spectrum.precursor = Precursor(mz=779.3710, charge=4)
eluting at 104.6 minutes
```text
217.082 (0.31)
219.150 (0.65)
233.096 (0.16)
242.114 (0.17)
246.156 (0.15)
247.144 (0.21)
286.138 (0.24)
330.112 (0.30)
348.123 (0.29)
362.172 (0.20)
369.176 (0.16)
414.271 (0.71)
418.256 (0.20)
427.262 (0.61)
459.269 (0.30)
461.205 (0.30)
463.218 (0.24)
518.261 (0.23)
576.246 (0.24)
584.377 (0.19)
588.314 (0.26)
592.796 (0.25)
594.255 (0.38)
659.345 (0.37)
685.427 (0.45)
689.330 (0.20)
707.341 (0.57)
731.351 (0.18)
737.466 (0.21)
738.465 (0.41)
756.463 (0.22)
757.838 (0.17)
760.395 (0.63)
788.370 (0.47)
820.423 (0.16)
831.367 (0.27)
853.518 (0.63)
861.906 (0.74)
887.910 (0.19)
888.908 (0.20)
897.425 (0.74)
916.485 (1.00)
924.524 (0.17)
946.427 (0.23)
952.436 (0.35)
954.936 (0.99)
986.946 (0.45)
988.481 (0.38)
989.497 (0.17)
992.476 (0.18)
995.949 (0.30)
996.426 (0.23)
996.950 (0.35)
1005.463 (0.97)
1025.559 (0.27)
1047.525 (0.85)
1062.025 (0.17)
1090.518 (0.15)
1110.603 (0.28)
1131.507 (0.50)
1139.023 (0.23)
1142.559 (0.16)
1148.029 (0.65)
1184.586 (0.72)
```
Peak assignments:
m/z 217.082: DT internal
m/z 219.150: a2
m/z 233.096: TM internal
m/z 246.156: y2
m/z 247.144: b2
m/z 286.138: IDG internal
m/z 330.112: DTM-H2O internal
m/z 348.123: DTM internal
m/z 362.172: b3
m/z 459.269: y4
m/z 461.205: DTMI internal
m/z 463.218: b4
m/z 576.246: b5-H2O
m/z 588.314: y5
m/z 592.796: y11^2
m/z 594.255: b5
m/z 659.345: y6
m/z 689.330: b6-H2O
m/z 707.341: b6
m/z 731.351: y13^2
m/z 760.395: y7
m/z 788.370: y14^2
m/z 820.423: b7
m/z 861.906: y15^2
m/z 888.908: y16-NH3^2
m/z 897.425: y16^2
m/z 916.485: y9
m/z 946.427: y17-NH3^2
m/z 954.936: y17^2
m/z 992.476: b9
m/z 996.950: y18-NH3^2
m/z 1005.463: y18^2
m/z 1047.525: y10
m/z 1090.518: y20^2
m/z 1139.023: y21-H2O^2
m/z 1148.029: y21^2
m/z 1184.586: y11
Ranked matches:
* FVDTMIIDGLTDAFNNYHMGVTAENVAR (confidence 99%)
Mods: none; Mass error: -1.2 ppm; Neutral mass: 3113.455 Da; Order not fixed by the main ion series: F1-V2, N16-Y17, G20-V21, N25-V26, A27-R28

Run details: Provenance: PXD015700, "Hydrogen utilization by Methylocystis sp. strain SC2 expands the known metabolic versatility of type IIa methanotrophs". Source organism: Methylocystis hydrogenophila. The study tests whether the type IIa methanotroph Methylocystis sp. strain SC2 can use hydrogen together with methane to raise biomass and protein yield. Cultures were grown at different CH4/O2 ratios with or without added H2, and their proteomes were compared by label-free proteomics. Sample details: strain: SC2; material: cells. The sample was digested using trypsin. The instrument in this experiment was Q Exactive.